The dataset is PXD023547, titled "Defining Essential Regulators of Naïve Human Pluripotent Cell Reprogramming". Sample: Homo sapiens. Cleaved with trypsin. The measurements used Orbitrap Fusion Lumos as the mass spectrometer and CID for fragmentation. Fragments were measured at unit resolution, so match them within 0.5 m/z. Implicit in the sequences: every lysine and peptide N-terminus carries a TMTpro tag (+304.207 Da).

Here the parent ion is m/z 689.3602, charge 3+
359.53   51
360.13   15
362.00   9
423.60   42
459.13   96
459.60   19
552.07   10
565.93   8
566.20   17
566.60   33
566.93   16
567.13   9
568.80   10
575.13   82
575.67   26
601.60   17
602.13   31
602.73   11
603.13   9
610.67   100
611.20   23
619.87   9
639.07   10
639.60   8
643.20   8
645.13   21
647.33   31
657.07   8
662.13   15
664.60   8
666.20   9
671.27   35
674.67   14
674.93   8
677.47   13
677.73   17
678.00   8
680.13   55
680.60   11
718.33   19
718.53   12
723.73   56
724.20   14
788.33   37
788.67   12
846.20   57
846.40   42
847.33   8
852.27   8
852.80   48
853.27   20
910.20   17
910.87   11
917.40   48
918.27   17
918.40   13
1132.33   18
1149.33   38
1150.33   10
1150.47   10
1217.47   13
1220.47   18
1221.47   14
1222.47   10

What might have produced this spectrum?
LNDAQAPKEEDNN
Match confidence: 0.99
Runners-up: none close

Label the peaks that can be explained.
y8++ 610.67
b6++ 459.13
y7++ 575.13
b5 846.20
b8++ 723.73
b6 917.40
b10++ 852.80
y7 1149.33
b9++ 788.33
b3 647.33
b4 718.33
y8 1220.47
b6 iso1 918.27
y9++ 674.67
y8 iso1 1221.47
b11++ 910.87
y7 iso1 1150.33
y3 362.00

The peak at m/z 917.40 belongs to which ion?
The annotation at m/z 917.40 is b6, which stands for the first 6 residues (LNDAQA), charge 1+.

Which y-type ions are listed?
y3, y7, y8 and y9.

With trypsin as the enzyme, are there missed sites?
1 missed, following K8.

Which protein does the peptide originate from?
Immunoglobulin G-binding protein A (spa, P38507, Staphylococcus aureus), residues 320 to 332.